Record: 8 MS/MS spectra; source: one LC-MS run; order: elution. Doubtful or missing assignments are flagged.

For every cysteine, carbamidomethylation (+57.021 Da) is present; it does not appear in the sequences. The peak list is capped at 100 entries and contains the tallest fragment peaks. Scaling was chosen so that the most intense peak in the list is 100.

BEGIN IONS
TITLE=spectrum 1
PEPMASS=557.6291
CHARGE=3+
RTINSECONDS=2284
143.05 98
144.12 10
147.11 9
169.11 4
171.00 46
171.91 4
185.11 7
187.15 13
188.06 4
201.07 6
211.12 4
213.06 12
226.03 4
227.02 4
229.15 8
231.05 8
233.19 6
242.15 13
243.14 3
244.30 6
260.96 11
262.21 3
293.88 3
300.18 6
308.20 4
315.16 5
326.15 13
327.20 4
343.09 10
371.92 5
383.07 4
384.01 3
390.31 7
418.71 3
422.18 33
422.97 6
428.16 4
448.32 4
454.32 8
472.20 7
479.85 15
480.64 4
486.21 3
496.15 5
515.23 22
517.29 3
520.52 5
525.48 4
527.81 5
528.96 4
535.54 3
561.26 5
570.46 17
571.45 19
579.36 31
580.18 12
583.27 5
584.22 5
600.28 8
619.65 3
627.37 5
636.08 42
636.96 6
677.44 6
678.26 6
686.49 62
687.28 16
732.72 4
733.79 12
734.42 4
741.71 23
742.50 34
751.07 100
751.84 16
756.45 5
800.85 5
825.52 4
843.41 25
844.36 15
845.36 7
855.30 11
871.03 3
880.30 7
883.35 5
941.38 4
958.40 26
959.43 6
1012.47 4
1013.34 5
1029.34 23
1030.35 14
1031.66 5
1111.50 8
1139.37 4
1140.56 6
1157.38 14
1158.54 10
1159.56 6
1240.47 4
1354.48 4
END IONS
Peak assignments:
147.11,y1 +K
260.96,y2 +N
600.28,y5 +PIE
756.45,y6 +R
843.41,y7 +S
422.18,y7^2+
958.40,y8 +N[Deamidated]
479.85,y8^2+
1029.34,y9 +A
515.23,y9^2+
1157.38,y10 +Q
579.36,y10^2+
636.08,y11^2+ +L
686.49,y12^2+ +T
751.07,y13^2+ +E
171.00,b2 +AV
300.18,b3 +E
941.38,y8-NH3
741.71,y13-H2O^2+
383.07,b4-H2O
496.15,b5-H2O
143.05,a2
844.36,y7 13C
959.43,y8 13C
1030.35,y9 13C
1158.54,y10 13C
Proposed peptide: AVETLQAN[Deamidated]SRPIENK (0.98)
Modifications: deamidation on N8; Chemical formula: C70H119N21O26; Monoisotopic mass: 1669.8635 Da; Bonds covered: 11 of 14; Measured neutral mass: 1669.865 Da

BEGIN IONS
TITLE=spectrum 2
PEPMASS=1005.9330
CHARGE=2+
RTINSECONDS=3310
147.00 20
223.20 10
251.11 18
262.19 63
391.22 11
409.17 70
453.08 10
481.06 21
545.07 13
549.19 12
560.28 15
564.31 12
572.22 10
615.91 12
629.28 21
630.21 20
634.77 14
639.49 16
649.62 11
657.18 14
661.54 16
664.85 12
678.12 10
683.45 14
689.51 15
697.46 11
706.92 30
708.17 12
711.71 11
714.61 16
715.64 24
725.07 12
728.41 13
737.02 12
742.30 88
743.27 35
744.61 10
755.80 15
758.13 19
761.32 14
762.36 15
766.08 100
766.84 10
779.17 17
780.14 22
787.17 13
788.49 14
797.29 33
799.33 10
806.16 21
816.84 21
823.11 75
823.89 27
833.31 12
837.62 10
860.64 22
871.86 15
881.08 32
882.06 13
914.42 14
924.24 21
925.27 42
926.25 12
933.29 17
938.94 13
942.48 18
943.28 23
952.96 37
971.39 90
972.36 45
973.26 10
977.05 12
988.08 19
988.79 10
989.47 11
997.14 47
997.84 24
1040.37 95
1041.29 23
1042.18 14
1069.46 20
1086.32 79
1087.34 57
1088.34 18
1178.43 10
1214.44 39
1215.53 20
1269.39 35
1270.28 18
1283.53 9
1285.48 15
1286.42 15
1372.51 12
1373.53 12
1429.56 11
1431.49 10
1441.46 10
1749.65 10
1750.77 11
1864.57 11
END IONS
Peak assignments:
147.00,y1 +K
262.19,y2 +D
409.17,y3 +F
572.22,y4 +Y
629.28,y5 +G
742.30,y6 +L
914.42,y8 +GD
971.39,y9 +G
1086.32,y10 +N[Deamidated]
1214.44,y11 +K
1285.48,y12 +A
1372.51,y13 +S
1429.56,y14 +G
766.08,y15^2+ +T
823.11,y16^2+ +D
881.08,y17^2+ +D
251.11,b2 +YS
481.06,b4 +DD
797.29,b8
925.27,b9 +K
1040.37,b10 +N[Deamidated]
549.19,b11^2+ +G
1269.39,b13 +GD
1749.65,b17
1864.57,b18 +D
708.17,b7-H2O
779.17,b8-H2O
453.08,a4
997.14,prec-H2O^2+
743.27,y6 13C
926.25,b9 13C
972.36,y9 13C
1041.29,b10 13C
1087.34,y10 13C
1215.53,y11 13C
1270.28,b13 13C
1286.42,y12 13C
1373.53,y13 13C
1750.77,b17 13C
Proposed peptide: YSDDTGSAKN[Deamidated]GGDLGYFDK (0.98)
Modifications: deamidation on N10; Chemical formula: C86H123N21O35; Monoisotopic mass: 2009.8490 Da; Bonds covered: 16 of 18; Measured neutral mass: 2009.851 Da

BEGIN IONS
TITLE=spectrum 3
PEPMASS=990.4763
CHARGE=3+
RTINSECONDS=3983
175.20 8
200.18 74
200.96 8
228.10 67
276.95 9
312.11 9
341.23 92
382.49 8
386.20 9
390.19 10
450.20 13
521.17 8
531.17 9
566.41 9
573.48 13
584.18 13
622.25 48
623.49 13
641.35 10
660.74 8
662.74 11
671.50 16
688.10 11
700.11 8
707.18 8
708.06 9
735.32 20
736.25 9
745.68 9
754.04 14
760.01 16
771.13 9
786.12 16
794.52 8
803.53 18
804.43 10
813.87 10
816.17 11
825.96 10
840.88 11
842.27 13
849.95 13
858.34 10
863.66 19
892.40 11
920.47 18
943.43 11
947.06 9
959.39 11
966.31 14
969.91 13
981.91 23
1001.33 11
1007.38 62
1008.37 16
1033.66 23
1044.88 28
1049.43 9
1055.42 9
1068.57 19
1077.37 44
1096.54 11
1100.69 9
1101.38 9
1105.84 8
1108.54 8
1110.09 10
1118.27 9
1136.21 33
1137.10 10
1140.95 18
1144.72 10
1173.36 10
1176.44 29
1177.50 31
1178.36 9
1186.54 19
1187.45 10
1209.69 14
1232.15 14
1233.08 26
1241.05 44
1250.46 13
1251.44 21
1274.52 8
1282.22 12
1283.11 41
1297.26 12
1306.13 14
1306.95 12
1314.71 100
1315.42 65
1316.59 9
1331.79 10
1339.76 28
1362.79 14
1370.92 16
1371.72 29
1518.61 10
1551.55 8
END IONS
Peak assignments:
175.20,y1 +R
450.20,y3 +M[Oxidation]Q
521.17,y4 +A
622.25,y5 +T
735.32,y6 +L
920.47,y8 +GQ
1007.38,y9 +S
1136.21,y10 +E
1250.46,y11 +N
1033.66,y19^2+
1077.37,y20^2+ +S
1140.95,y21^2+ +Q
1176.44,y22^2+ +A
1241.05,y23^2+ +E
1314.71,y24^2+ +F
228.10,b2 +NL
341.23,b3 +I
1274.52,b12
1518.61,b14 +DE
760.01,b14^2+
803.53,b15^2+ +S
794.52,b15-H2O^2+
200.18,a2
736.25,y6 13C
1008.37,y9 13C
1137.10,y10 13C
Proposed peptide: NLIFEAQSAGRSDESLNESGQLTAM[Oxidation]QR as its M+1 isotope (0.99)
Modifications: oxidation on M25; Chemical formula: C121H198N38O47S; Monoisotopic mass: 2967.3992 Da; Bonds covered: 19 of 26; Measured neutral mass: 2968.407 Da (M+1 peak)

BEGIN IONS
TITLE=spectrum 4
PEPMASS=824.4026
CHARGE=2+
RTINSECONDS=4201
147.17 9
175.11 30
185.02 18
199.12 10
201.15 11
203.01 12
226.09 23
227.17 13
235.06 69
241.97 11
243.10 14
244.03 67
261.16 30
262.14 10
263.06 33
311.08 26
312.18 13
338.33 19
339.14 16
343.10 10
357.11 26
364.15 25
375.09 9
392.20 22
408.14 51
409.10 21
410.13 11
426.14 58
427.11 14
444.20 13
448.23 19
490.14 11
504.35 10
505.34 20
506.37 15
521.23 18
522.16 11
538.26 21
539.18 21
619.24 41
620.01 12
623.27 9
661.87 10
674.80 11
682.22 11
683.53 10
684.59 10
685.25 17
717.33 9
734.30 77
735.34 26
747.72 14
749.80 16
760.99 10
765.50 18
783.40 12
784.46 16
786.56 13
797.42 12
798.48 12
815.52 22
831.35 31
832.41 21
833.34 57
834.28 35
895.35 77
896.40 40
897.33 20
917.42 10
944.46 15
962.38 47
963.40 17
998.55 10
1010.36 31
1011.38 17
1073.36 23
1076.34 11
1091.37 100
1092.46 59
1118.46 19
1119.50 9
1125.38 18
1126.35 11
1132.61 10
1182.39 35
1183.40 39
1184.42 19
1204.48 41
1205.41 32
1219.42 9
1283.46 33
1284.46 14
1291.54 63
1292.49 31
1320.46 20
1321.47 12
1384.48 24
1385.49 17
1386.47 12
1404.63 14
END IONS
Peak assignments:
147.17,y1 +K
261.16,y2 +N
392.20,y3 +M
505.34,y4 +L
619.24,y5 +N
734.30,y6 +N[Deamidated]
833.34,y7 +V
962.38,y8 +E
1091.37,y9 +E
1204.48,y10 +I
1291.54,y11 +S
1404.63,y12 +L
244.03,b2 +EN
357.11,b3 +L
444.20,b4 +S
243.10,y2-H2O
375.09,y3-NH3
226.09,b2-H2O
426.14,b4-H2O
1125.38,b10-H2O
815.52,prec-H2O^2+
735.34,y6 13C
834.28,y7 13C
963.40,y8 13C
1092.46,y9 13C
1126.35,b10-H2O 13C
1205.41,y10 13C
1292.49,y11 13C
Proposed peptide: ENLSIEEVN[Deamidated]NLMNK (0.65) / ENLSIEEVNN[Deamidated]LMNK (0.30)
Positional isomers that this scan does not fully resolve.
Measured neutral mass: 1646.791 Da

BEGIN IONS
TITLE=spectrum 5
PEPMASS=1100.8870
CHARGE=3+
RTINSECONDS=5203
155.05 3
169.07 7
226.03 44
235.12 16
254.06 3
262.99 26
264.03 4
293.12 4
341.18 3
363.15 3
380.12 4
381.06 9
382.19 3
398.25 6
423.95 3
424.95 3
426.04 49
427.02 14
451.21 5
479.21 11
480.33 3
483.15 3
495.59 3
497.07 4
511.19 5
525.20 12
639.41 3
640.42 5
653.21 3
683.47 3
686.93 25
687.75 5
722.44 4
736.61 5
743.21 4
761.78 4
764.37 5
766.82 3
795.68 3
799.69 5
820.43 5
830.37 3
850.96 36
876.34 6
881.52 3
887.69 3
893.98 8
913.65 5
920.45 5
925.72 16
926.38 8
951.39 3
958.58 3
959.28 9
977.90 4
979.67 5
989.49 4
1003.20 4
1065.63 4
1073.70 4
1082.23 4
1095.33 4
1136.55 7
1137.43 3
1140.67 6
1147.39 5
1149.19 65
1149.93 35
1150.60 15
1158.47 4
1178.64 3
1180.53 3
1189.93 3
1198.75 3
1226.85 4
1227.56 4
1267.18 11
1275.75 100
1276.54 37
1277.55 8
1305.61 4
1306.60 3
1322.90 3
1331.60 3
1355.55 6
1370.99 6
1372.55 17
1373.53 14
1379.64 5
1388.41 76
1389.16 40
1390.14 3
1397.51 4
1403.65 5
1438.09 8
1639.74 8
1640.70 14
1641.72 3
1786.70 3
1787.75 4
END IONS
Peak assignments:
381.06,y7^2+
989.49,y9 +NN
1147.39,y11 +GT
1372.55,y13 +PQ
686.93,y13^2+
1639.74,y16 +PAV
820.43,y16^2+
1786.70,y17 +F
893.98,y17^2+
1149.19,y23^2+
1198.75,y24^2+ +V
1275.75,y26^2+ +PG
850.96,y26^3+
1388.41,y28^2+ +PQ
925.72,y28^3+
262.99,b2 +DF
426.04,b3 +Y
525.20,b4 +V
1355.55,y13-NH3
235.12,a2
876.34,a8
427.02,b3 13C
1373.53,y13 13C
Proposed peptide: DFYVPQPGVPATAGIFPAVPQGTNNGRGENTK as its M+1 isotope (0.85)
Modifications: none; Chemical formula: C147H223N41O46; Monoisotopic mass: 3298.6371 Da; Bonds covered: 12 of 31; Measured neutral mass: 3299.639 Da (M+1 peak)

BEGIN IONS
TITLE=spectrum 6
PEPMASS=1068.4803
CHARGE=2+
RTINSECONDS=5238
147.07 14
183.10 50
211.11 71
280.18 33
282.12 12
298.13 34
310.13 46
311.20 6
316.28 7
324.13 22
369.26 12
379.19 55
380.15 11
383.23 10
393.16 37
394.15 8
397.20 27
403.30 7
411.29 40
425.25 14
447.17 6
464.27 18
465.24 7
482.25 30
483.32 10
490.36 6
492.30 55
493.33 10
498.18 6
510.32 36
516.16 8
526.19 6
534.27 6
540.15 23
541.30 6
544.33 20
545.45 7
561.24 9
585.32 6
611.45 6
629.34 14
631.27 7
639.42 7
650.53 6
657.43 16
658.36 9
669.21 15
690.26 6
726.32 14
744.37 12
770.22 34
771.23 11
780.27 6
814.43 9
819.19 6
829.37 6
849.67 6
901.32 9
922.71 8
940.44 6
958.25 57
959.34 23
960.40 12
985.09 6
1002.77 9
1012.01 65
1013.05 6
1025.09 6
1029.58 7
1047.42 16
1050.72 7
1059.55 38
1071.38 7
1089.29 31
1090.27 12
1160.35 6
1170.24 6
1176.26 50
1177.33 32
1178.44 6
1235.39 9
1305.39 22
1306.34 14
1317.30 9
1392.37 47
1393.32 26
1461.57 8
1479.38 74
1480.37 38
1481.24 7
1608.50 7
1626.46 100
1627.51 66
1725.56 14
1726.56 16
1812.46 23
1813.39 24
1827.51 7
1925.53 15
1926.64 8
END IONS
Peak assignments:
147.07,y1 +K
310.13,y2 +Y
425.25,y3 +D
540.15,y4 +N[Deamidated]
669.21,y5 +E
770.22,y6 +T
901.32,y7 +M
958.25,y8 +G
1089.29,y9 +M
1176.26,y10 +S
1305.39,y11 +E
1392.37,y12 +S
1479.38,y13 +S
1626.46,y14 +F
1725.56,y15 +V
1812.46,y16 +S
1925.53,y17 +L
1012.01,y18^2+ +P
211.11,b2 +LP
324.13,b3 +L
411.29,b4 +S
510.32,b5 +V
657.43,b6 +F
744.37,b7 +S
1047.42,b10 +SES
1235.39,b12 +MG
940.44,y8-H2O
1071.38,y9-H2O
1461.57,y13-H2O
1608.50,y14-H2O
1002.77,y18-H2O^2+
393.16,b4-H2O
492.30,b5-H2O
639.42,b6-H2O
726.32,b7-H2O
1029.58,b10-H2O
1160.35,b11-H2O
183.10,a2
383.23,a4
482.25,a5
629.34,a6
1059.55,prec-H2O^2+
394.15,b4-H2O 13C
493.33,b5-H2O 13C
541.30,y4 13C
658.36,b6 13C
771.23,y6 13C
959.34,y8 13C
1090.27,y9 13C
1177.33,y10 13C
1306.34,y11 13C
1393.32,y12 13C
1480.37,y13 13C
1627.51,y14 13C
1726.56,y15 13C
1813.39,y16 13C
1926.64,y17 13C
Proposed peptide: LPLSVFSSESMGMTEN[Deamidated]DYK (0.99)
Modifications: deamidation on N16; Chemical formula: C92H142N20O34S2; Monoisotopic mass: 2134.9439 Da; Bonds covered: 18 of 18; Measured neutral mass: 2134.946 Da

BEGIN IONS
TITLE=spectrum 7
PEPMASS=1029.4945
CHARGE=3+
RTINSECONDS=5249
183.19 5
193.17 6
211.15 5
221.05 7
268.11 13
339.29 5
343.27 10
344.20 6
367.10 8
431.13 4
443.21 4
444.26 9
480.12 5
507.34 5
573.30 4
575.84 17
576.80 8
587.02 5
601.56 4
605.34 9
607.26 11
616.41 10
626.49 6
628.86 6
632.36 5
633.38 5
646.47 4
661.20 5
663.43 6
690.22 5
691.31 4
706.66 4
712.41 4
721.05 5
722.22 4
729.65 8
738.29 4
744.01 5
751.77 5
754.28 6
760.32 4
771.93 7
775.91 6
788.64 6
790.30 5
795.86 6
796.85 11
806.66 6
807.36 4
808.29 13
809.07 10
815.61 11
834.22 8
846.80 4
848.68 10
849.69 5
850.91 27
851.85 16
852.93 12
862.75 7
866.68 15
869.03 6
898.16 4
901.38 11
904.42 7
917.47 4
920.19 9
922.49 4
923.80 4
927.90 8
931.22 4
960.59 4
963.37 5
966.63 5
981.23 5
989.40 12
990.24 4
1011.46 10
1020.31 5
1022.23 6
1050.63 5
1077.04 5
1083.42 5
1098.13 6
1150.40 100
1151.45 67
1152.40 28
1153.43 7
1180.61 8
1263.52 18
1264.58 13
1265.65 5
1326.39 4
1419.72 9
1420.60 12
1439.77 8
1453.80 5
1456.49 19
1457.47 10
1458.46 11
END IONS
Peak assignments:
343.27,y3 +PVK
444.26,y4 +T
607.26,y5 +Y
807.36,y7 +SI
922.49,y8 +D
1150.40,y10 +PM
575.84,y10^2+
1263.52,y11 +I
1419.72,y13 +GV
815.61,y15^2+ +PI
221.05,b2 +GY
738.29,b7
981.23,b9 +N[Deamidated]K
1326.39,b12 +TED
834.22,b15^2+ +MPI
862.75,b16^2+ +G
963.37,b9-H2O
1151.45,y10 13C
1264.58,y11 13C
Proposed peptide: GYVSSEDN[Deamidated]KTEDMPIGVIPMDSIYTPVK (0.80) / GYVSSEDNKTEDMPIGVIPMDSIYTPVK as its M+1 isotope (0.05)
The 1 Da shift has two readings: isotope or deamidation.
Measured neutral mass: 3085.462 Da

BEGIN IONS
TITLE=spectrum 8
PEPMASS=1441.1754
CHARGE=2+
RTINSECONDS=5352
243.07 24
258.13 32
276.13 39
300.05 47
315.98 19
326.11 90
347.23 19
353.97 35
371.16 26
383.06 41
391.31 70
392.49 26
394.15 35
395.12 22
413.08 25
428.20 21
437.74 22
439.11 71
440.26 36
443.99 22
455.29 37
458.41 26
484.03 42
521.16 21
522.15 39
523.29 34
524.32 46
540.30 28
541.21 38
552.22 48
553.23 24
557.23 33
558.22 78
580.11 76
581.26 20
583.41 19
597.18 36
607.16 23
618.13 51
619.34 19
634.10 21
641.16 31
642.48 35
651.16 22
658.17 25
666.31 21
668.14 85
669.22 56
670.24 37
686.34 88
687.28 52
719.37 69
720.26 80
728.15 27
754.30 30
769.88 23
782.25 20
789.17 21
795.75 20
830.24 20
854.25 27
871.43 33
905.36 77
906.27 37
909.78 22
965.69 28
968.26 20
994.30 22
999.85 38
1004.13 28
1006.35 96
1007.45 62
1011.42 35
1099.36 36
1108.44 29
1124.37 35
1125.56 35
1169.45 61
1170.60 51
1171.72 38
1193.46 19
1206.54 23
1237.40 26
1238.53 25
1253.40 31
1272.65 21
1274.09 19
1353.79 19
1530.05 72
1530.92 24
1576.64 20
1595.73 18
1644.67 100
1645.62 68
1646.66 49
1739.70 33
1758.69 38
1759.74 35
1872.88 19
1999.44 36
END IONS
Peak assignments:
276.13,y2 +EK
391.31,y3 +D
618.13,y5 +NL
719.37,y6 +T
905.36,y7 +W
1006.35,y8 +T
1169.45,y9 +Y
1644.67,y14
300.05,b3 +NGQ
558.22,b5 +EE
686.34,b7 +GA
1011.42,b10 +PVE
1124.37,b11 +L
1237.40,b12 +I
540.30,b5-H2O
541.21,b5-NH3
597.18,b6-H2O
668.14,b7-H2O
994.30,b10-NH3
658.17,a7
854.25,a9
392.49,y3 13C
687.28,b7 13C
906.27,y7 13C
1007.45,y8 13C
1170.60,y9 13C
1238.53,b12 13C
1645.62,y14 13C
Proposed peptide: NGQEEGAPVELIN[Deamidated]GTTTYTWTNLDEK (0.90)
Modifications: deamidation on N13; Chemical formula: C124H189N31O48; Monoisotopic mass: 2880.3301 Da; Bonds covered: 13 of 25; Measured neutral mass: 2880.336 Da

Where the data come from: The sample was sourced from Filifactor alocis. The study compares the whole proteomes of a Filifactor alocis reference strain and nine clinical oral isolates by label-free quantification, in triplicate cultures per strain. Strains carrying the RTX toxin gene ftxA are compared with strains lacking it. Sample conditions: material: cells; medium: fastidious anaerobe agar; time: 3 days; extract: tryptic digest (PreOmics iST). Enzymatic digestion was performed using trypsin. Fragmentation by HCD; spectra measured on Orbitrap Fusion. Low-resolution MS/MS; allow 0.5 m/z on fragment masses.